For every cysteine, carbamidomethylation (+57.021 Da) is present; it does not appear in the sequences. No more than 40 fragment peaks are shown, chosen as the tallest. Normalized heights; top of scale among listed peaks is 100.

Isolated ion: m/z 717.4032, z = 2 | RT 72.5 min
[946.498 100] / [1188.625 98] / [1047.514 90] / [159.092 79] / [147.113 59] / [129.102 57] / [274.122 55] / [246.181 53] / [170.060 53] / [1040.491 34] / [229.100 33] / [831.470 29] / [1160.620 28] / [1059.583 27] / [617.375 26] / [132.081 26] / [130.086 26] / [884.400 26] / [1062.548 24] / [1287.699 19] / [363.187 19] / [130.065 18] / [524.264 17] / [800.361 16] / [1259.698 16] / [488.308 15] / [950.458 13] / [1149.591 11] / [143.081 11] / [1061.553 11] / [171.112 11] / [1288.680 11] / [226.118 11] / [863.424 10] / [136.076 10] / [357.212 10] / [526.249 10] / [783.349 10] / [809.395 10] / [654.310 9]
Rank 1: RYALLVDDLEVK
Est. probability: 99%
Chemical formula: C65H108N16O20
Calculated monoisotopic mass: 1432.7926 Da
Error: -0.5 ppm
Cleavages seen: 6 of 11
Protein match: Glutaredoxin-dependent peroxiredoxin (TPx1, Q7Y240)
Organism: Solanum lycopersicum
Precursor neutral mass: 1432.792 Da
What each peak is:
m/z 129.102: y1-H2O
m/z 130.086: y1-NH3
m/z 136.076: immonium Y
m/z 147.113: y1
m/z 246.181: y2
m/z 357.212: y3-H2O
m/z 488.308: y4
m/z 617.375: b5
m/z 831.470: b7
m/z 946.498: b8
m/z 1059.583: b9
m/z 1188.625: b10
m/z 1259.698: y11-H2O
m/z 1287.699: b11
Apparently also in the isolation window: AAMLPSLCNLDTK (2+), giving b2 143.081, b3 274.122, y3 363.187, y7 863.424, y8 950.458, y9 1047.514

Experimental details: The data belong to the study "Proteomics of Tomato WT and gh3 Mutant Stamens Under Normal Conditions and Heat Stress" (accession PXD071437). The origin of the sample is Solanum lycopersicum. For digestion, trypsin was used. The experiment used Q Exactive as its mass spectrometer.